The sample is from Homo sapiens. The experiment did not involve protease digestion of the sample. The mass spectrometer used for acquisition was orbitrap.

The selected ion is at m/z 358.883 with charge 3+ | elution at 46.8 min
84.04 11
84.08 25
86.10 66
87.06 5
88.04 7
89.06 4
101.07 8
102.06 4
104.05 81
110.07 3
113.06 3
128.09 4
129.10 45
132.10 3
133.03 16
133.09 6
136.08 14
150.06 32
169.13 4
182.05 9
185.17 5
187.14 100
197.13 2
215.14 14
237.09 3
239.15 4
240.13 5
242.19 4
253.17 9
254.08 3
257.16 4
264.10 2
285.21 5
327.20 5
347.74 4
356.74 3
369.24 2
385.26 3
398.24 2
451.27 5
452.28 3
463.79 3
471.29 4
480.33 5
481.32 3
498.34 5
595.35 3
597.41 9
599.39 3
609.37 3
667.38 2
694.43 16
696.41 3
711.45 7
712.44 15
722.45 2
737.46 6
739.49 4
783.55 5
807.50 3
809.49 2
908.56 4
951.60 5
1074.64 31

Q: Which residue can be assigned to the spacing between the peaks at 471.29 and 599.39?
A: Gap 128.10: lysine (K), residue mass 128.09.

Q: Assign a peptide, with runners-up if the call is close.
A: TLKQKLVNM
Probability correct: 99%

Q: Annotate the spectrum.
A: {"150.06": "y1", "264.10": "y2", "215.14": "b2", "471.29": "b4", "599.39": "b5", "356.74": "b6^2+", "197.13": "b2-H2O", "347.74": "b6-H2O^2+", "908.56": "b8-NH3", "187.14": "a2", "1074.64": "parent", "242.19": "internal LK", "257.16": "internal KQ", "327.20": "internal LVN", "385.26": "internal KQK", "498.34": "internal LKQK", "84.04": "Imm-Q-NH3", "84.08": "Imm-K-NH3", "86.10": "Imm-L/I", "87.06": "Imm-N", "101.07": "Imm-Q", "104.05": "Imm-M"}

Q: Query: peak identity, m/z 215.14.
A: The peak at m/z 215.14 is b2: the first 2 residues (TL), charge 1+.

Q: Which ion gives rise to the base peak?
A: The peak at m/z 187.14 is the ion a2, which here means the first 2 residues (TL), charge 1+, minus CO.